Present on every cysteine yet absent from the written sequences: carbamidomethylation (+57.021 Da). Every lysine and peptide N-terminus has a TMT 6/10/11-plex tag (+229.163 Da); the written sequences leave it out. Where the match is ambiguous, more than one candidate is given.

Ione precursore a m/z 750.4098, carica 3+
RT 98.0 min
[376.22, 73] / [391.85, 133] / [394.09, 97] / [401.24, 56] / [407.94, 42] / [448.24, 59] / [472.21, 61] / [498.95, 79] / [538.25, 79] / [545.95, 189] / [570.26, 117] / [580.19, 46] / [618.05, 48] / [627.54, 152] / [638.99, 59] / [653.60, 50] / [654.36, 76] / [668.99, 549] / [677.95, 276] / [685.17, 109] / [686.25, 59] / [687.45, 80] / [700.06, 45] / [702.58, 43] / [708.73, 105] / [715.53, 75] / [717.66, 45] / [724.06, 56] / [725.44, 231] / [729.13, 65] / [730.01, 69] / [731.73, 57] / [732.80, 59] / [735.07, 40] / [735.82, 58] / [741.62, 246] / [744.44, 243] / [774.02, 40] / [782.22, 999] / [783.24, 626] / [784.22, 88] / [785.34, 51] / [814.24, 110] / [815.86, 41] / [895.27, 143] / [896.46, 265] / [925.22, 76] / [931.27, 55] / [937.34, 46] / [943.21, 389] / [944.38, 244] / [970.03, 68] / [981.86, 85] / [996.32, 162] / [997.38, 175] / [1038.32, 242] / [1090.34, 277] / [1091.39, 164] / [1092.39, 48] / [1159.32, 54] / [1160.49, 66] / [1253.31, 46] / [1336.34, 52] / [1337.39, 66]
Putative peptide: VIQDEEFYTLPFHLIR - 99%
Elemental formula: C104[13C]4H162N23[15N]O28
Precursor mass error: -0.9 ppm
Matched intensity: 66%
Bonds covered: 10 of 15
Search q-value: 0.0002
Protein match: Kelch-like protein 11 (Klhl11, Q8CE33)
Species: Mus musculus
Residues the ladder does not order: V1-Q3, D4-E5, P11-F12, H13-L14
Fragment annotation: 391.85 = y6++; 448.24 = y7++; 538.25 = y4; 570.26 = b3; 580.19 = y9++; 618.05 = b8-H2O++; 627.54 = b8++; 653.60 = y10++; 668.99 = b9-H2O++; 677.95 = b9++; 685.17 = y5 or b4; 725.44 = b10-H2O++; 744.44 = prec-H2O+++; 782.22 = y6; 783.24 = y6 isotope; 814.24 = b5; 895.27 = y7; 943.21 = b6; 944.38 = b6 isotope; 981.86 = b14++; 996.32 = y8; 1038.32 = b15++; 1090.34 = b7; 1091.39 = b7 isotope; 1253.31 = b8; 1337.39 = b9-NH3

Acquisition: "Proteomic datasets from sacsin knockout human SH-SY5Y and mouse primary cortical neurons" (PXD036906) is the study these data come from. Sampled organism(s): Mus musculus. Digest: trypsin. The peptide ions were fragmented by CID. Low-resolution MS/MS; allow 0.5 m/z on fragment masses.